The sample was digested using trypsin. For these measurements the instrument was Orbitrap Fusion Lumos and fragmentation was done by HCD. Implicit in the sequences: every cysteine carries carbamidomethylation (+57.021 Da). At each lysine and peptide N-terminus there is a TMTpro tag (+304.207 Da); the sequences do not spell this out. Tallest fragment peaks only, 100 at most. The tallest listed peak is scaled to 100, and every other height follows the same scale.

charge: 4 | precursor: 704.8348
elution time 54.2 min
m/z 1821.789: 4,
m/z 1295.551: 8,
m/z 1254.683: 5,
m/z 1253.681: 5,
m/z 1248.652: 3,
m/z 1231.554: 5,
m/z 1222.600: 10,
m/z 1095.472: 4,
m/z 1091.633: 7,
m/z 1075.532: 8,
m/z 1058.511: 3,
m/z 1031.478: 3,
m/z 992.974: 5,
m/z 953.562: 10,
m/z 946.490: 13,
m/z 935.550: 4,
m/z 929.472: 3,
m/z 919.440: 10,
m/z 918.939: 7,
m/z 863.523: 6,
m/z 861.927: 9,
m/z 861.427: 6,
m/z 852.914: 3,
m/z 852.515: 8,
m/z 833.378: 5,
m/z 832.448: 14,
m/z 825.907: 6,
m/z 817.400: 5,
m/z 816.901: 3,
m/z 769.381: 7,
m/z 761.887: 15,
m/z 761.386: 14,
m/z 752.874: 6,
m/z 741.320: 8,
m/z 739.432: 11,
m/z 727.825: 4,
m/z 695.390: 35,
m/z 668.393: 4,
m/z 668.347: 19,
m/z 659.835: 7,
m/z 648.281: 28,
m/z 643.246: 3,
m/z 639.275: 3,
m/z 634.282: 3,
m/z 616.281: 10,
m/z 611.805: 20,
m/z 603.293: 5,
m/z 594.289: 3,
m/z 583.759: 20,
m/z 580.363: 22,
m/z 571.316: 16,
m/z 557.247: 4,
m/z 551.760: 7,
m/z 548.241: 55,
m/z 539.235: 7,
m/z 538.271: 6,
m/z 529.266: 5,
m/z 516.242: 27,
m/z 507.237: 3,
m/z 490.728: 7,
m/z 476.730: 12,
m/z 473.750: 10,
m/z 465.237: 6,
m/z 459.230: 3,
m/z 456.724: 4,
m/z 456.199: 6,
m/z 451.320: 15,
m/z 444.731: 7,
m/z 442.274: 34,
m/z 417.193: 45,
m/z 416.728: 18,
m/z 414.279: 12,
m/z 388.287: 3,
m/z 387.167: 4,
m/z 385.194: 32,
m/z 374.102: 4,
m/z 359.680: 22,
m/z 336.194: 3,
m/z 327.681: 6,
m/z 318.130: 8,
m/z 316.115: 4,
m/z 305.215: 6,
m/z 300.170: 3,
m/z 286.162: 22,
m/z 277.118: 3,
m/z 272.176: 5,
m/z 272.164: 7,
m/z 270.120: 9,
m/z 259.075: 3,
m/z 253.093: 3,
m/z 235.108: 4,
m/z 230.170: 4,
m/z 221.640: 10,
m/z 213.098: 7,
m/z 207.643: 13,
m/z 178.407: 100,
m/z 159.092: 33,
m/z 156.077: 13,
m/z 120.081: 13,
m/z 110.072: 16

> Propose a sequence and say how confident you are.
HEM(ox)DFDAEWLFENHDEK (confidence 0.99)

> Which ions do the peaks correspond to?
451.320 = y1 | 580.363 = y2 | 695.390 = y3 | 832.448 = y4 | 416.728 = y4++ | 946.490 = y5 | 473.750 = y5++ | 1075.532 = y6 | 538.271 = y6++ | 1222.600 = y7 | 611.805 = y7++ | 668.347 = y8++ | 761.386 = y9++ | 825.907 = y10++ | 861.427 = y11++ | 918.939 = y12++ | 442.274 = b1 | 221.640 = b1++ | 571.316 = b2 | 286.162 = b2++ | 359.680 = b3++ | 833.378 = b4 | 417.193 = b4++ | 490.728 = b5++ | 1095.472 = b6 | 548.241 = b6++ | 583.759 = b7++ | 1295.551 = b8 | 648.281 = b8++ | 741.320 = b9++ | 929.472 = y5-NH3 | 465.237 = y5-NH3++ | 1058.511 = y6-NH3 | 529.266 = y6-H2O++ | 603.293 = y7-NH3++ | 659.835 = y8-NH3++ | 752.874 = y9-NH3++ | 816.901 = y10-H2O++ | 817.400 = y10-NH3++ | 852.914 = y11-NH3++ | 769.381 = b4-CH4SO | 1031.478 = b6-CH4SO | 539.235 = b6-H2O++ | 1231.554 = b8-CH4SO | 639.275 = b8-H2O++ | 414.279 = a1 | 253.093 = int HD | 272.176 = int WL-CO | 277.118 = int FE | 300.170 = int WL | 316.115 = int DAE | 387.167 = int AEW | 110.072 = imm H | 120.081 = imm F | 159.092 = imm W | 305.215 = tag ion | 761.887 = y9++ isotope | 861.927 = y11++ isotope | 919.440 = y12++ isotope

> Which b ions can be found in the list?
b1, b2, b3, b4, b5, b6, b7, b8 and b9.

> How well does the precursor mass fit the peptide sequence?
The m/z calculates to 704.8334, so the error is +2.0 ppm.

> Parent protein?
Activity-dependent neuroprotector homeobox protein (ADNP, Q9H2P0), residues 836 to 852.